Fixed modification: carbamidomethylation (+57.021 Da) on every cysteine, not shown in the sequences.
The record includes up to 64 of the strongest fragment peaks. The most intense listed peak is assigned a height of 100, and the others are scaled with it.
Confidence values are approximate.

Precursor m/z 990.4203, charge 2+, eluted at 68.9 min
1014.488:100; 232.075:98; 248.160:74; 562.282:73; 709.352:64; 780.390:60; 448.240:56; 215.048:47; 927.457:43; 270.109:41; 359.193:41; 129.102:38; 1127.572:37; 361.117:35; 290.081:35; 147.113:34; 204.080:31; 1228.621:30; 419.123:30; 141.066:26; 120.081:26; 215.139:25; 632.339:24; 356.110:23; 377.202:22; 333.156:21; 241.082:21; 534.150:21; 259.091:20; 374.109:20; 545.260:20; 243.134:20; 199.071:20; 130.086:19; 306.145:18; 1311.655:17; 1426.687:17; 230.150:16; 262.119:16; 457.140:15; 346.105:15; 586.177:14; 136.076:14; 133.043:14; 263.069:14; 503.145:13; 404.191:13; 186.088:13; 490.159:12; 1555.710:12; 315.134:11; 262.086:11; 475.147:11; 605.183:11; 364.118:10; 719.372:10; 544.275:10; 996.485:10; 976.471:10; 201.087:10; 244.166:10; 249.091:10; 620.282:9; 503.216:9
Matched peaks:
mz,ion
147.113,y1 +K
248.160,y2 +T
377.202,y3 +E
448.240,y4 +A
562.282,y5 +N
709.352,y6 +F
780.390,y7 +A
927.457,y8 +F
1014.488,y9 +S
1127.572,y10 +L
1228.621,y11 +T
232.075,b2 +AC
361.117,b3 +E
490.159,b4 +E
605.183,b5 +D
129.102,y1-H2O
130.086,y1-NH3
230.150,y2-H2O
359.193,y3-H2O
544.275,y5-H2O
545.260,y5-NH3
996.485,y9-H2O
1311.655,y12-CH4SO
1426.687,y13-CH4SO
204.080,a2
186.088,int. NA
201.087,int. AE
215.139,int. TL
241.082,int. EE-H2O
249.091,int. M[Oxidation]T
259.091,int. EE
262.086,int. CE-CO
262.119,int. FN
263.069,int. DM[Oxidation]
290.081,int. CE
306.145,int. SFA
333.156,int. AFN
346.105,int. DM[Oxidation]T-H2O
364.118,int. DM[Oxidation]T
404.191,int. AFNA
419.123,int. CEE
534.150,int. CEED
120.081,imm(F)
133.043,imm(C(cam))
Suggested sequence: ACEEDM[Oxidation]TLSFAFNAETK (firm, 99%)
Formula: C83H126N20O32S2; Error: -1.4 ppm; Bond coverage: 15 of 16; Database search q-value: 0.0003; Protein: Elongation factor G (TDE_0947, Q73P52); Order not shown by the fragments: A1-C2

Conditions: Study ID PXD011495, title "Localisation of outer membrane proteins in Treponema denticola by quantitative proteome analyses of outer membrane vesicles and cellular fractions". Sample species: Treponema denticola ATCC 35405. Experimental condition: strain: ATCC 35405. Protease used: trypsin. Source instrument: Q Exactive.